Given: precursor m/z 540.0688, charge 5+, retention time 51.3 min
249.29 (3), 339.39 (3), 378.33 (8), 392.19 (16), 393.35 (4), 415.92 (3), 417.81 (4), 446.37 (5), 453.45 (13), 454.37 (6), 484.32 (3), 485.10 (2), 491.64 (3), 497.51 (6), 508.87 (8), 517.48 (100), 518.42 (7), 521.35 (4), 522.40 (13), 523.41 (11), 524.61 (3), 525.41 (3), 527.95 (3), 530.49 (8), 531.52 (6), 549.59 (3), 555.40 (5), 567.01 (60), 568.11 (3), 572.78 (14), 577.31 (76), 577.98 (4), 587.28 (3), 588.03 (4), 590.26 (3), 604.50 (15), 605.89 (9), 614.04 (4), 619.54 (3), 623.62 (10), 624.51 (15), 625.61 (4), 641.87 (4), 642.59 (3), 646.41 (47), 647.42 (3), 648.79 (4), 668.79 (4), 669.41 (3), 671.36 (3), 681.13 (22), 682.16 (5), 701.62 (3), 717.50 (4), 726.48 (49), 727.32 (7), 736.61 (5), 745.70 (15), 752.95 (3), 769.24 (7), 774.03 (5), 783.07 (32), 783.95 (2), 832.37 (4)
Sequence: IYDPHTYEGMEDLVQAFVERRK
Confidence: 0.99
Modifications: none
Calculated mass: 2695.3064 Da
Precursor error: +0.4 ppm
Protein match: Phosphate acetyltransferase (pta, P39646)
Residues: 69-90
Taxon: Bacillus subtilis
Residues the ladder does not order: I1-D3, P4-M10, A16-K22
Matched peaks:
249.29 3 unknown
339.39 3 unknown
378.33 8 unknown
392.19 16 b3
393.35 4 b3 13C
415.92 3 unknown
417.81 4 unknown
446.37 5 unknown
453.45 13 y7^2
454.37 6 unknown
484.32 3 unknown
485.10 2 unknown
491.64 3 unknown
497.51 6 unknown
508.87 8 unknown
517.48 100 y8^2
518.42 7 unknown
521.35 4 unknown
522.40 13 unknown
523.41 11 unknown
524.61 3 unknown
525.41 3 unknown
527.95 3 unknown
530.49 8 unknown
531.52 6 unknown
549.59 3 unknown
555.40 5 unknown
567.01 60 y9^2
568.11 3 unknown
572.78 14 unknown
577.31 76 unknown
577.98 4 unknown
587.28 3 unknown
588.03 4 unknown
590.26 3 unknown
604.50 15 b10^2
605.89 9 unknown
614.04 4 unknown
619.54 3 unknown
623.62 10 y10^2
624.51 15 unknown
625.61 4 unknown
641.87 4 unknown
642.59 3 unknown
646.41 47 unknown
647.42 3 unknown
648.79 4 unknown
668.79 4 unknown
669.41 3 unknown
671.36 3 unknown
681.13 22 y11^2
682.16 5 unknown
701.62 3 unknown
717.50 4 unknown
726.48 49 b12^2
727.32 7 unknown
736.61 5 unknown
745.70 15 y12^2
752.95 3 unknown
769.24 7 unknown
774.03 5 unknown
783.07 32 b13^2
783.95 2 unknown
832.37 4 unknown

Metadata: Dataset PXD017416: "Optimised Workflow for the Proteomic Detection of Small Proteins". Sample origin: Bacillus subtilis subsp. subtilis str. 168. Experimental condition: strain: 168 trp+; material: cells (intracellular proteins); extract: Lys-C digest; method: LTQ Orbitrap Elite, CID. Precursor fragmentation: CID. Fragment m/z values are accurate only to about 0.5.